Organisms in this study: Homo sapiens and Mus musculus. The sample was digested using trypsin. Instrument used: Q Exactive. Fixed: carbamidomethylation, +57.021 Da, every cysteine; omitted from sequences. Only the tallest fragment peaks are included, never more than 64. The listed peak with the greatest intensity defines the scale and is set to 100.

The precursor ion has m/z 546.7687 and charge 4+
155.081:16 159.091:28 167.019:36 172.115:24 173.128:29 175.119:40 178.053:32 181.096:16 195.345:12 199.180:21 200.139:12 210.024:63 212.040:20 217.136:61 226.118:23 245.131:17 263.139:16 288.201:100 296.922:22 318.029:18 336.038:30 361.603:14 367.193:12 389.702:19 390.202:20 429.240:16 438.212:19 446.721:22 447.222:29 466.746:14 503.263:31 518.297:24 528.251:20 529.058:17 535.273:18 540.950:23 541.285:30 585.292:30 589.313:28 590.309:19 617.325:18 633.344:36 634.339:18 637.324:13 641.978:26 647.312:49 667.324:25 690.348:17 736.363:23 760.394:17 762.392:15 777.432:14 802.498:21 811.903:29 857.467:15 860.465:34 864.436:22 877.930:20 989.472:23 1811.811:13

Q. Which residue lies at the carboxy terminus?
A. Arginine [R].

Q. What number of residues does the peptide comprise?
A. It has 17 residues.

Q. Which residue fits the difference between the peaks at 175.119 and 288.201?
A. Difference 113.082, in line with leucine or isoleucine (L/I) (residue mass 113.084).

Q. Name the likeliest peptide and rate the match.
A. {"MLWMDKEKEESMKETLR": 0.99}

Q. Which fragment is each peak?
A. 175.119 -> y1+, 288.201 -> y2+, 518.297 -> y4+, 777.432 -> y6+, 690.348 -> y11++, 503.263 -> y12+++, 811.903 -> y13++, 585.292 -> y14+++, 647.312 -> y15+++, 245.131 -> b2+, 760.394 -> y6-NH3+, 217.136 -> a2+, 159.091 -> W immonium